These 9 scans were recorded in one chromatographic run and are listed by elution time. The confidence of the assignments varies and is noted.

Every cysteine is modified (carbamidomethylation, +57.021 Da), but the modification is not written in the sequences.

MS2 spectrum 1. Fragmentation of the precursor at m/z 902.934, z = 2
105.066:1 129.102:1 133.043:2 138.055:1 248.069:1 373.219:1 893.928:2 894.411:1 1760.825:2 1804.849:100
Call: [+42.0106]-SAGSSCSQTPSRAIPTR
ID confidence: 0.60
Runners-up: none in contention
Observed mass: 1803.853 Da
Peaks accounted for: 133.043 [immonium C(cam)]; 373.219 [y3]; 893.928 [prec-H2O++]; 894.411 [prec-NH3++]; 1804.849 [prec]

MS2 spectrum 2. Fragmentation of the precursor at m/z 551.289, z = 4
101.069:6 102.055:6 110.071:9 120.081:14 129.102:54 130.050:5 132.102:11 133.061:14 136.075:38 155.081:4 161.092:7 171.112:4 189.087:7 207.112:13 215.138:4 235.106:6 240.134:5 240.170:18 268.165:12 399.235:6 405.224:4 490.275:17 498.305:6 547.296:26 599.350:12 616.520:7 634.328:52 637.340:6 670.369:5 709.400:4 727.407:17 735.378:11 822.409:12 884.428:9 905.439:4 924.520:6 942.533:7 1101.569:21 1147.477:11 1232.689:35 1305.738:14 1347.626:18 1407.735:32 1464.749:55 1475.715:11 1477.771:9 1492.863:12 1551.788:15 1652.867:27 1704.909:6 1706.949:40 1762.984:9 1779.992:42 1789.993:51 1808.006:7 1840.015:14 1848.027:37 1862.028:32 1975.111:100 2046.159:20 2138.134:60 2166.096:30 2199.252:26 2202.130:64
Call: [+42.0106]-SIRVTQKSYKM[+15.9949]STSGPRAF
ID confidence: 0.99
Runners-up: none in contention
Modifications: acetylation on the N-terminus and oxidation on M11 | Molecular formula: C95H156N28O30S | Explained intensity: 31% | Bond coverage: 12 of 18 | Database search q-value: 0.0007 | Protein match: Keratin, type II cytoskeletal 8 (Krt8, P11679) | Observed mass: 2201.127 Da
Peaks accounted for: 101.069 [immonium Q]; 102.055 [a1]; 120.081 [immonium F]; 130.050 [b1]; 136.075 [immonium Y]; 215.138 [a2]; 399.235 [b3]; 490.275 [y4]; 498.305 [b4]; 547.296 [y5]; 599.350 [b5]; 634.328 [y6]; 709.400 [b6-H2O]; 727.407 [b6]; 735.378 [y7]; 822.409 [y8]; 905.439 [y9-CH4SO]; 924.520 [b8-H2O]; 942.533 [b8]; 1101.569 [prec++]; 1347.626 [y12]; 1475.715 [y13]; 1551.788 [b13-NH3]; 2202.130 [prec]

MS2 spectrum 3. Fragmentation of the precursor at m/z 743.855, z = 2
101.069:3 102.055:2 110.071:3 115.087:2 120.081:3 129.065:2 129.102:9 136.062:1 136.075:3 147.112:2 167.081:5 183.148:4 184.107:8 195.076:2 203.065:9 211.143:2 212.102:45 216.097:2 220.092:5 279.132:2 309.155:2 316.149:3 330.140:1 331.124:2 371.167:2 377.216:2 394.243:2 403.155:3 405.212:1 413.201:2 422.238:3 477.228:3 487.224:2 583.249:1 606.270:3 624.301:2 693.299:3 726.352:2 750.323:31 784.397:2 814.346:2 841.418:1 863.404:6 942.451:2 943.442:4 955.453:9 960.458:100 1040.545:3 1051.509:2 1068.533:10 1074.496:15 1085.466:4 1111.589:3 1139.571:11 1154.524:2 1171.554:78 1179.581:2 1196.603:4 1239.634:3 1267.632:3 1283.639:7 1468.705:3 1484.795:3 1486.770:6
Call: SDIPNPIGSENSEK
ID confidence: 0.99
Runners-up: none in contention
Modifications: none | Molecular formula: C61H99N17O26 | Explained intensity: 72% | Bond coverage: 10 of 13 | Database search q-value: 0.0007 | Protein match: Alpha-S1-casein (CSN1S1, P02662) | Observed mass: 1485.695 Da
Peaks accounted for: 102.055 [immonium E]; 129.102 [y1-H2O]; 147.112 [y1]; 183.148 [internal IP-CO]; 184.107 [internal PN-CO]; 203.065 [b2]; 211.143 [internal IP]; 212.102 [internal PN]; 309.155 [internal PNP]; 316.149 [b3]; 331.124 [internal SEN]; 413.201 [b4]; 422.238 [internal IPNP]; 477.228 [y4]; 606.270 [y5]; 624.301 [b6]; 693.299 [y6]; 750.323 [y7]; 863.404 [y8]; 942.451 [y9-H2O]; 960.458 [y9]; 1074.496 [y10]; 1154.524 [y11-NH3]; 1171.554 [y11]

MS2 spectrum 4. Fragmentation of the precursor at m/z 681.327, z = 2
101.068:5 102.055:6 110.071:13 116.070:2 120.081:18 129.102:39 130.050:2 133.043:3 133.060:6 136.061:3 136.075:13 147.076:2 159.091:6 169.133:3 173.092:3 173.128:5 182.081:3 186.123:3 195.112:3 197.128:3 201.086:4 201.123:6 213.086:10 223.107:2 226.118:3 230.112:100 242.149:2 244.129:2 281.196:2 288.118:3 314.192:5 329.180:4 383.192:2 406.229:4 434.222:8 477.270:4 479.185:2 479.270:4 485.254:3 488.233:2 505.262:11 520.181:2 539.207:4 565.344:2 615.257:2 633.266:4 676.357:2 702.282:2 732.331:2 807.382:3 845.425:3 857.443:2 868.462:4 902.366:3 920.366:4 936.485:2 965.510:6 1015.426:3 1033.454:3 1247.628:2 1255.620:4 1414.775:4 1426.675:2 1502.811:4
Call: AESISSSEEIVPN
ID confidence: 0.99
Runners-up: none in contention
Modifications: none | Molecular formula: C56H92N14O25 | Explained intensity: 37% | Bond coverage: 6 of 12 | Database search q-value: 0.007 | Protein match: Alpha-S1-casein (CSN1S1, P02662) | Observed mass: 1360.639 Da
Peaks accounted for: 102.055 [immonium E]; 133.060 [y1]; 173.092 [a2]; 201.086 [b2]; 213.086 [y2-NH3]; 230.112 [y2]; 288.118 [b3]; 329.180 [y3]; 383.192 [b4-H2O]; 488.233 [b5]; 902.366 [b9-H2O]; 1033.454 [b10]

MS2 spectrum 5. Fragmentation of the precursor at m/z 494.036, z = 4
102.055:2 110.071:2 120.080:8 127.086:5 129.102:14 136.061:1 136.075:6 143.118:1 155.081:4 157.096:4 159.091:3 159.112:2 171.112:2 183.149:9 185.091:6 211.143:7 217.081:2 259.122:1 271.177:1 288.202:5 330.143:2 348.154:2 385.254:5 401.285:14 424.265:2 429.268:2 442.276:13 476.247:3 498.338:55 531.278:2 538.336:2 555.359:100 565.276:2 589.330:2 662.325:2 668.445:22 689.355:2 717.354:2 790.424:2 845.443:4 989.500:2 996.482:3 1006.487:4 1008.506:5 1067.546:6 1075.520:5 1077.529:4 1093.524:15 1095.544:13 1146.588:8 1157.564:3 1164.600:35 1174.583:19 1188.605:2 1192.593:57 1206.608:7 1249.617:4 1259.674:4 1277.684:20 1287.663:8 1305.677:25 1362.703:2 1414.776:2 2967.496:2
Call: IPSYKWKTDSVIGPIRL
ID confidence: 0.99
Runners-up: none in contention
Modifications: none | Molecular formula: C93H149N23O24 | Explained intensity: 56% | Bond coverage: 8 of 16 | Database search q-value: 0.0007 | Protein match: CUB and zona pellucida-like domain-containing protein 1 (Cuzd1, P70412) | Observed mass: 1972.115 Da
Peaks accounted for: 127.086 [internal GP-CO]; 136.075 [immonium Y]; 143.118 [internal IG-CO]; 155.081 [internal GP]; 157.096 [internal PS-CO]; 159.091 [immonium W]; 171.112 [internal IG]; 183.149 [a2]; 185.091 [internal PS]; 211.143 [b2]; 217.081 [internal TD]; 271.177 [y2-NH3]; 288.202 [y2]; 330.143 [internal PSY-H2O]; 348.154 [internal PSY]; 401.285 [y3]; 424.265 [internal GPIR]; 476.247 [internal PSYK]; 498.338 [y4]; 538.336 [y5-NH3]; 555.359 [y5]; 565.276 [internal SYKW]; 589.330 [b5]; 662.325 [internal PSYKW]; 668.445 [y6]; 790.424 [internal PSYKWK]; 1188.605 [b10-H2O]; 1206.608 [b10]; 1277.684 [a11]; 1287.663 [b11-H2O]; 1305.677 [b11]

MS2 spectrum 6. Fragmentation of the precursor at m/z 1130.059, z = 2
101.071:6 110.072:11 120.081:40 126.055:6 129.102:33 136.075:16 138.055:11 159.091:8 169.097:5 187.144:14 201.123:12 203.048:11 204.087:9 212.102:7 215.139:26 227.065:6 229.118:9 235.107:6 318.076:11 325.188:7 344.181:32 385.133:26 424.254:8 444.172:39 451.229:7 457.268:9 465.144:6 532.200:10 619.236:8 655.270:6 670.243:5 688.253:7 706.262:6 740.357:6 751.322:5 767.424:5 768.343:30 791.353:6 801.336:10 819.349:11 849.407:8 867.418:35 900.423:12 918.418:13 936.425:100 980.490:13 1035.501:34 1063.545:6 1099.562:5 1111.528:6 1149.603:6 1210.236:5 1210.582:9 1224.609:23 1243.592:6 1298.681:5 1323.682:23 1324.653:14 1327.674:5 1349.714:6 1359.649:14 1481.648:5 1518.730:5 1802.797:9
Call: TLEIPGSSDPNIVPDGDFSSLV
ID confidence: 0.90
Runners-up: none in contention
Modifications: none | Molecular formula: C99H155N23O37 | Explained intensity: 50% | Bond coverage: 7 of 21 | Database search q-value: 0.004 | Protein match: Complement C4-B (C4b, P01029) | Observed mass: 2258.103 Da
Peaks accounted for: 120.081 [immonium F]; 187.144 [a2]; 215.139 [b2]; 325.188 [internal PNI]; 344.181 [b3]; 385.133 [internal PDGD]; 424.254 [internal PNIV]; 444.172 [internal PGSSD]; 457.268 [b4]; 532.200 [internal PDGDF]; 619.236 [internal PDGDFS]; 900.423 [b9]; 918.418 [y9-H2O]; 936.425 [y9]; 1035.501 [y10]; 1111.528 [b11]; 1224.609 [b12]; 1323.682 [b13]; 1518.730 [b15-NH3]

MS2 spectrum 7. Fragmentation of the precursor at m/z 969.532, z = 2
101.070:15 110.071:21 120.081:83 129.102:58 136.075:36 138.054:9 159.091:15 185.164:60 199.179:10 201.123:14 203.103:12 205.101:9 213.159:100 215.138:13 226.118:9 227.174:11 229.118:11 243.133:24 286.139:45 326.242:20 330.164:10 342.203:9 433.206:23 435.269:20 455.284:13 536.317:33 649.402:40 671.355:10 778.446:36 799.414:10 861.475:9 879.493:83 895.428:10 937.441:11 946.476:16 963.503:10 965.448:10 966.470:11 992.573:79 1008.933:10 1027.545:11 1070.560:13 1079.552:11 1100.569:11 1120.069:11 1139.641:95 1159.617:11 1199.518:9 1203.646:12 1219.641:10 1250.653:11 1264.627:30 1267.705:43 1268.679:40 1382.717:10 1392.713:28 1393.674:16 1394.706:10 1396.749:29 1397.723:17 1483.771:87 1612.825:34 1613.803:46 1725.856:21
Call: VLLESEQFLTELTRLF
ID confidence: 0.99
Runners-up: none in contention
Modifications: none | Molecular formula: C90H144N20O27 | Explained intensity: 60% | Bond coverage: 12 of 15 | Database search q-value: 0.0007 | Protein match: Signal recognition particle 14 kDa protein (Srp14, P16254) | Observed mass: 1937.049 Da
Peaks accounted for: 101.070 [immonium Q]; 120.081 [immonium F]; 185.164 [a2]; 199.179 [internal LL-CO]; 213.159 [b2]; 215.138 [internal LT]; 227.174 [internal LL]; 243.133 [internal LE]; 326.242 [b3]; 330.164 [internal LES]; 435.269 [y3]; 455.284 [b4]; 536.317 [y4]; 649.402 [y5]; 671.355 [b6]; 778.446 [y6]; 799.414 [b7]; 861.475 [y7-H2O]; 879.493 [y7]; 946.476 [b8]; 992.573 [y8]; 1139.641 [y9]; 1267.705 [y10]; 1396.749 [y11]; 1483.771 [y12]; 1612.825 [y13]

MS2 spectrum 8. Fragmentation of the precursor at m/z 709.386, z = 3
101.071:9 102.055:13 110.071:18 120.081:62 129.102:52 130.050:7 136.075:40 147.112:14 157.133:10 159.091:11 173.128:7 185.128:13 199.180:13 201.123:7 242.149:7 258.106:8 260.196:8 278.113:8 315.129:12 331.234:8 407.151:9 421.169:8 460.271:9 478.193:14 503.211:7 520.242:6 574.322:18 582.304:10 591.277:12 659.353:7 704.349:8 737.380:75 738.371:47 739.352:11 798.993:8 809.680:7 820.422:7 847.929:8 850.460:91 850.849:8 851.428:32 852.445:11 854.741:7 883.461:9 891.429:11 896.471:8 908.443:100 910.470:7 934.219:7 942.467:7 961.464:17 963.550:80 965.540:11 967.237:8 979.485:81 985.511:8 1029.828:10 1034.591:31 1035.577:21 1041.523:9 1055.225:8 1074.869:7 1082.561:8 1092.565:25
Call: QEYVAFLGALALIYNEALK
ID confidence: 0.99
Runners-up: none in contention
Modifications: none | Molecular formula: C101H156N22O28 | Explained intensity: 73% | Bond coverage: 16 of 18 | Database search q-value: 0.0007 | Protein match: Protein S100-A6 (S100a6, P14069) | Observed mass: 2125.136 Da
Peaks accounted for: 101.071 [a1]; 102.055 [immonium E]; 120.081 [immonium F]; 129.102 [y1-H2O]; 136.075 [immonium Y]; 147.112 [y1]; 157.133 [internal AL-CO]; 185.128 [internal AL]; 242.149 [internal LGA]; 258.106 [b2]; 260.196 [y2]; 278.113 [internal YN]; 315.129 [internal NEA]; 331.234 [y3]; 407.151 [internal YNE]; 421.169 [b3]; 460.271 [y4]; 478.193 [internal YNEA]; 503.211 [b4-NH3]; 520.242 [b4]; 574.322 [y5]; 591.277 [b5]; 737.380 [y6]; 850.460 [y7]; 851.428 [b7]; 891.429 [b8-NH3]; 908.443 [b8]; 961.464 [b9-H2O]; 963.550 [y8]; 979.485 [b9]; 1034.591 [y9]; 1092.565 [b10]

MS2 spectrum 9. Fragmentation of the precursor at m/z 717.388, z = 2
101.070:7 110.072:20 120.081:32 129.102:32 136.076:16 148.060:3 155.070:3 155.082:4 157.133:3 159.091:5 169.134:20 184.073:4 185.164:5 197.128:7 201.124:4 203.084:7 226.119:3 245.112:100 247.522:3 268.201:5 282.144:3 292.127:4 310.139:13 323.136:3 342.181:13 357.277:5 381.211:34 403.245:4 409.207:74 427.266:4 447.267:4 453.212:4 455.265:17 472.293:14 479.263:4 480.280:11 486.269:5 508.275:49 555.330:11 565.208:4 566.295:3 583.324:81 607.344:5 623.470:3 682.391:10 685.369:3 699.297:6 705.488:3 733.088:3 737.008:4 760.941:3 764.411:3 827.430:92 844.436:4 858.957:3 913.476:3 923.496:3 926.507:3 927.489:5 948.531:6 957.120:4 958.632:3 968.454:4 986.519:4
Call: [-17.0265]-QTPVVVPPFLQPE
ID confidence: 0.99
Runners-up: none in contention
Modifications: cyclisation to pyroglutamate on the N-terminus | Molecular formula: C69H104N14O19 | Explained intensity: 70% | Bond coverage: 6 of 12 | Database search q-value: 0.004 | Protein match: Beta-casein (CSN2, P02666) | Observed mass: 1432.761 Da
Peaks accounted for: 101.070 [immonium Q]; 120.081 [immonium F]; 148.060 [y1]; 169.134 [internal PV-CO]; 197.128 [internal PV]; 226.119 [internal QP]; 245.112 [y2]; 282.144 [a3]; 292.127 [b3-H2O]; 310.139 [b3]; 342.181 [internal PPF]; 381.211 [a4]; 409.207 [b4]; 455.265 [internal PPFL]; 480.280 [a5]; 486.269 [internal PFLQ]; 508.275 [b5]; 583.324 [internal PPFLQ]; 607.344 [b6]; 827.430 [y7]

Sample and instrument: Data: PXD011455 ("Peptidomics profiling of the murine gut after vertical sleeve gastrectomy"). Source organism: Mus musculus. The study asks whether raised plasma GLP-1 and PYY after bariatric surgery come from changes in gut hormone production. Peptides were profiled in stomach, intestinal regions and pancreas of mice after vertical sleeve gastrectomy or sham surgery. Tissue homogenised in 6M guanidine HCl, proteins precipitated with 80% acetonitrile, HLB micro-elution SPE, reduction and alkylation; nano and normal flow LC-MS/MS on Ultimate 3000 with Q Exactive Plus, data-dependent acquisition, intact peptide search. The sample: extract: 80% acetonitrile supernatant, HLB solid phase extraction, reduced and alkylated peptides. The samples were not digested with a protease.